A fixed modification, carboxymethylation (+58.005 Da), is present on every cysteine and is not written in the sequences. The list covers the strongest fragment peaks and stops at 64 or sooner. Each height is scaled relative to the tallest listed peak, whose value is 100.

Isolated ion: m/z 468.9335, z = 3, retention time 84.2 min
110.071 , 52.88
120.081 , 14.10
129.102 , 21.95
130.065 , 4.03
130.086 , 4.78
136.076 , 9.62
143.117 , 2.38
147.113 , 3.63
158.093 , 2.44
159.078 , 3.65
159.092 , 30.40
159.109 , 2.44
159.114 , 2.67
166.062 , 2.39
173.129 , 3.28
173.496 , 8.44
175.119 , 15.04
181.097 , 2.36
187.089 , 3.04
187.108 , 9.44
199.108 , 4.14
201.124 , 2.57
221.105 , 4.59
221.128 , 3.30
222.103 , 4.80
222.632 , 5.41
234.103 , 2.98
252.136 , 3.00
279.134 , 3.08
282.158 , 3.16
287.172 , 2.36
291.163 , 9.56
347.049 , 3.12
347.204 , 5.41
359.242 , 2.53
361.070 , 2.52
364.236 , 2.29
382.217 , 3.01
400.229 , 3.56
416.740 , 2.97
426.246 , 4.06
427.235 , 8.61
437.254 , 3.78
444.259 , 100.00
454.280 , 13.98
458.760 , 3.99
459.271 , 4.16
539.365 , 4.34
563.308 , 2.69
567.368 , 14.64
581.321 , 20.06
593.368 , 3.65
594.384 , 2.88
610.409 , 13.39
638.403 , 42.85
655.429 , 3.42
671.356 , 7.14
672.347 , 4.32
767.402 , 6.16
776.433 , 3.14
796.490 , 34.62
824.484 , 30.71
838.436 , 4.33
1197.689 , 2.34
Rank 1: [+27.9949]-RVGIIAWHPTAR (0.80)
Precursor neutral mass: 1403.779 Da
Peak labels: y4+ = 444.259, H immonium = 110.071, b6+ = 638.403, a7+ = 796.490, b7+ = 824.484, W immonium = 159.092, y5+ = 581.321, y1+ = 175.119, b5+ = 567.368, b4+ = 454.280, a6+ = 610.409, y5++ = 291.163, y4-NH3+ = 427.235, y6+ = 767.402, y3+ = 347.204, y4++ = 222.632, y7+ = 838.436, int(PT) = 199.108, y4-H2O+ = 426.246, b4-NH3+ = 437.254, y5-H2O++ = 282.158, y5-H2O+ = 563.308, y1-NH3+ = 158.093, int(PT-H2O) = 181.097

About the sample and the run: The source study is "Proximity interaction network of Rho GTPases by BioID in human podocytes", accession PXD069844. The analysed material came from Homo sapiens. The sample: material: immortalized podocytes, streptavidin pulldown; treatment: BioID bait Cdc42; genotype: wild type. Cleaved with trypsin. Instrument of acquisition: Orbitrap Fusion.